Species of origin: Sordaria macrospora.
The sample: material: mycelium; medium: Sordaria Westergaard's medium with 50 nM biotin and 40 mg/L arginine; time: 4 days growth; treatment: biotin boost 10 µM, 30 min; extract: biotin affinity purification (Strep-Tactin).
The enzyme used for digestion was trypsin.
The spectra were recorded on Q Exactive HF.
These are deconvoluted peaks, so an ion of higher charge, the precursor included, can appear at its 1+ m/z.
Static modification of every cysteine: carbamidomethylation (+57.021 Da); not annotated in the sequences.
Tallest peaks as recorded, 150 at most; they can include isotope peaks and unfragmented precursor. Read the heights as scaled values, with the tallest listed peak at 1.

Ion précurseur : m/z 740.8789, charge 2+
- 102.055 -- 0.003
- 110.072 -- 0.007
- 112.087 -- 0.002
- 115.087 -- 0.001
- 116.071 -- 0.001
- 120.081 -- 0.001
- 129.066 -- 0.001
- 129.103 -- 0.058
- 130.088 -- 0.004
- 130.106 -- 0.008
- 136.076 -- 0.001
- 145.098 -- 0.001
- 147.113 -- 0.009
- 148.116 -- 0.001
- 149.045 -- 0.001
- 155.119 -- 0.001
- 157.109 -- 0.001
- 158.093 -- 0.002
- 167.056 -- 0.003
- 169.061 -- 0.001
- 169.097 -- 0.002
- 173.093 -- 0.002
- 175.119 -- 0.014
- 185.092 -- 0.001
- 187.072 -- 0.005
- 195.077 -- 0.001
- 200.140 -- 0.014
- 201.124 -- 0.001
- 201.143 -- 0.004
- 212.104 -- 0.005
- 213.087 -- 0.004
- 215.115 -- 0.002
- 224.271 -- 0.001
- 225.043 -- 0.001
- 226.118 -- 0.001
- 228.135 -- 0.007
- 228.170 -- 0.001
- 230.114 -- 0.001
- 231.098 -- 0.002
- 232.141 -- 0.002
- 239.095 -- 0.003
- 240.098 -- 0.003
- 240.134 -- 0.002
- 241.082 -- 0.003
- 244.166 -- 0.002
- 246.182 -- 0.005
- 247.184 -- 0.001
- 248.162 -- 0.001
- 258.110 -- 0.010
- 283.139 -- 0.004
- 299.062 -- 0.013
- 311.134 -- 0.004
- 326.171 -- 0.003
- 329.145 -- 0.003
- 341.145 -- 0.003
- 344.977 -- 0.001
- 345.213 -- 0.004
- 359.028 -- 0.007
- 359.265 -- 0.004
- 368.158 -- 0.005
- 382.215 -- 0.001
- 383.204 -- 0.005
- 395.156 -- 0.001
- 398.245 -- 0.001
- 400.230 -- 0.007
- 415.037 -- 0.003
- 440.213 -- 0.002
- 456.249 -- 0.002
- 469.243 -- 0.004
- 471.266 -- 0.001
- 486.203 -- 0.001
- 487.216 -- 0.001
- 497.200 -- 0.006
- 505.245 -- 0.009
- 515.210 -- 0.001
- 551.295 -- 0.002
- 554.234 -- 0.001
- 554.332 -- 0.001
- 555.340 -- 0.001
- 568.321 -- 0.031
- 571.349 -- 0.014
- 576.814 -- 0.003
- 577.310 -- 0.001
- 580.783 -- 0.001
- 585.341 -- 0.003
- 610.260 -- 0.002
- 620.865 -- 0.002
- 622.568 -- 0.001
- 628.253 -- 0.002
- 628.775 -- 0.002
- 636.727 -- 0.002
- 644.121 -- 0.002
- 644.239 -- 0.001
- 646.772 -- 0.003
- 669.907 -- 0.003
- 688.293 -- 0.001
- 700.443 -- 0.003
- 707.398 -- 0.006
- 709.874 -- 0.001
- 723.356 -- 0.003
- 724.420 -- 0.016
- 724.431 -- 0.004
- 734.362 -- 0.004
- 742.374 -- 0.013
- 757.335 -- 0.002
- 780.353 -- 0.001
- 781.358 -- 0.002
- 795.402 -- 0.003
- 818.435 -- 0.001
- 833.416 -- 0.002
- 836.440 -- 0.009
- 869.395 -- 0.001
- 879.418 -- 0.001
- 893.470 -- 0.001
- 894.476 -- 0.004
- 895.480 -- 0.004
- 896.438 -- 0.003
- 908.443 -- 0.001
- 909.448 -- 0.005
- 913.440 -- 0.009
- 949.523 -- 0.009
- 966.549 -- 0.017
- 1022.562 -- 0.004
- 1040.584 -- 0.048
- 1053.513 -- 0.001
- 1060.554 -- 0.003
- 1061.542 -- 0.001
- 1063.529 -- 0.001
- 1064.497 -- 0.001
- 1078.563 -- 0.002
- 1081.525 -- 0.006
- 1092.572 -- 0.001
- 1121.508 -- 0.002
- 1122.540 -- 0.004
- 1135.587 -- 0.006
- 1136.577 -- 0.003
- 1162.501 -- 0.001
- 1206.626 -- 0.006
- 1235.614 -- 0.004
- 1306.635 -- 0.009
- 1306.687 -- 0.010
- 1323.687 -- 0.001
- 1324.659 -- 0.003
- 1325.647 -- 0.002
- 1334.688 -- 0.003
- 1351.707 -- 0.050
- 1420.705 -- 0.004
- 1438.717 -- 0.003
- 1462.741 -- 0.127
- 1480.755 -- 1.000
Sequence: EGAAGELERPAPAGR - 90%
PTMs: none
Mass error: +0.2 ppm
Cleavages seen: 11 of 14
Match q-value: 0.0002
Neutral mass: 1479.743 Da
Order not shown by the fragments: G5-E6, L7-E8, P12-A13
Fragment ions:
a1: 102.06
imm. R-NH3: 112.09
y1-H2O: 157.11
y1-NH3: 158.09
b2-H2O: 169.06
y1: 175.12
b2: 187.07
y2-NH3: 215.12
a3: 230.11
y2: 232.14
b3-H2O: 240.10
b3: 258.11
b4-H2O: 311.13
b4: 329.15
b5-H2O: 368.16
y4-NH3: 383.20
y4: 400.23
y5: 471.27
a6: 487.22
b6-H2O: 497.20
b6: 515.21
y6-NH3: 551.30
y6: 568.32
y11++: 576.81
b12-H2O++: 580.78
y7-NH3: 707.40
y7: 724.42
b8: 757.34
y8-NH3: 836.44
b9: 913.44
y9-NH3: 949.52
y9: 966.55
b11-NH3: 1064.50
y10-NH3: 1078.56
b11: 1081.53
y11-NH3: 1135.59
y12-NH3: 1206.63
b14: 1306.64
y14-NH3: 1334.69
y14: 1351.71
precursor: 1480.76